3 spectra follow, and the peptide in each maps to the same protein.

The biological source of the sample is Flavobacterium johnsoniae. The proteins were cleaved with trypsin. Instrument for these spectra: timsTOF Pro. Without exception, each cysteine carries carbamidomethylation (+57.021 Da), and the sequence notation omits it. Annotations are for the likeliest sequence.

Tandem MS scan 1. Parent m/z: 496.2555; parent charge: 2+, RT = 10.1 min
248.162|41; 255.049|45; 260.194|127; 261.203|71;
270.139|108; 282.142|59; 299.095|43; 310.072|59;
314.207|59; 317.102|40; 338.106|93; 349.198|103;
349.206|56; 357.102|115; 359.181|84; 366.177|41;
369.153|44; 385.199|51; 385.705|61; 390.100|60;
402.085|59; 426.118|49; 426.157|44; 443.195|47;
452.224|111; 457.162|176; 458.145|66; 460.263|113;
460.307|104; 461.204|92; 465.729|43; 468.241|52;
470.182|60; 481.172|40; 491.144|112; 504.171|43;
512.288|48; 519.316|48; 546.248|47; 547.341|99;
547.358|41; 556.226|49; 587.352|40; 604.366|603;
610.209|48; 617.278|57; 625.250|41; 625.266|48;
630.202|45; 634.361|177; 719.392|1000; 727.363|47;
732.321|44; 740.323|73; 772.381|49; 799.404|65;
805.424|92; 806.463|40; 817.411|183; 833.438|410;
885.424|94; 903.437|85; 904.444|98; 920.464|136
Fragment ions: 260.194 -> y2 +IK | 460.307 -> y4 +TV | 547.341 -> y5 +S | 604.366 -> y6 +G | 719.392 -> y7 +D | 833.438 -> y8 +N | 920.464 -> y9 +S | 732.321 -> b8 | 903.437 -> y9-NH3 | 452.224 -> y9-NH3^2 | 314.207 -> int TVI
Best match: ASNDGSTVIK
Estimated confidence: high, 99%

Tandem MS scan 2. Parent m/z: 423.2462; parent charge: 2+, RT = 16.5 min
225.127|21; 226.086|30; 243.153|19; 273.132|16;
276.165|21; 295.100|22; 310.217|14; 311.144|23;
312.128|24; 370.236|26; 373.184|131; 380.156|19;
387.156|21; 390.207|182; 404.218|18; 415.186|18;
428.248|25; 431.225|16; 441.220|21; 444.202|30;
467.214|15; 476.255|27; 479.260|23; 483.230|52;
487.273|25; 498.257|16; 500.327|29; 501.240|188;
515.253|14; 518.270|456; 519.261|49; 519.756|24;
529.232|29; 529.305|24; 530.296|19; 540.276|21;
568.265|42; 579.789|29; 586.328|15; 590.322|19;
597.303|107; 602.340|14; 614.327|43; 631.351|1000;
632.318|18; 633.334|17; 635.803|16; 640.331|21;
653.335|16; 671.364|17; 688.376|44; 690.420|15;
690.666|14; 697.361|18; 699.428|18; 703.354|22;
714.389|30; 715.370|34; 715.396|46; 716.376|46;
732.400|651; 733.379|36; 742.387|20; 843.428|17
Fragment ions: 276.165 -> y2 +TR | 390.207 -> y3 +N | 518.270 -> y4 +Q | 631.351 -> y5 +L | 732.400 -> y6 +T | 671.364 -> b6 | 373.184 -> y3-NH3 | 501.240 -> y4-NH3 | 614.327 -> y5-NH3 | 714.389 -> y6-H2O | 715.370 -> y6-NH3 | 310.217 -> b3-H2O
Best match: LTLQNTR
Estimated confidence: high, 99%

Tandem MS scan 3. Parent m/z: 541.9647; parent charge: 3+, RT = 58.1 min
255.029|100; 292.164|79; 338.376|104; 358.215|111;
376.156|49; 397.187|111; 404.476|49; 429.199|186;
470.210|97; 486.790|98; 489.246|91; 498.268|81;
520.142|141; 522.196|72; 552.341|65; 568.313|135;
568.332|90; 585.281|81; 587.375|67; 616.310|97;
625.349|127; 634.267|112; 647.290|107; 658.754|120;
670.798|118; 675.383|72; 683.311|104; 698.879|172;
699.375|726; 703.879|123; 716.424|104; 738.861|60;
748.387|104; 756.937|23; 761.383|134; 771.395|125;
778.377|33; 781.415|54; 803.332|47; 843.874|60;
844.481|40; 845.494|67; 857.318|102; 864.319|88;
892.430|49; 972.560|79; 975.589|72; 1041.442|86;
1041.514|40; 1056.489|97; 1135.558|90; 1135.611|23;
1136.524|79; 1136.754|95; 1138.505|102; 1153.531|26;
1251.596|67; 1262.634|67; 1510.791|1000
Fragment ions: 587.375 -> y5 | 716.424 -> y6 +E | 844.481 -> y7 +Q | 972.560 -> y8 +K | 486.790 -> y8^2 | 568.313 -> y9^2 +Y | 625.349 -> y10^2 +N | 698.879 -> y11^2 +F | 1510.791 -> y12 +N | 489.246 -> b4
Best match: LNFNYKQEDLIVK
Estimated confidence: high, 99%

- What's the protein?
  Alginate export (SAMN05444388_102158, A0A1M5ILD4).

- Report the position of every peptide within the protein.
  LNFNYKQEDLIVK (59-71), LTLQNTR (72-78), ASNDGSTVIK (278-287).

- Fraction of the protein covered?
  30 of 419 residues (7%).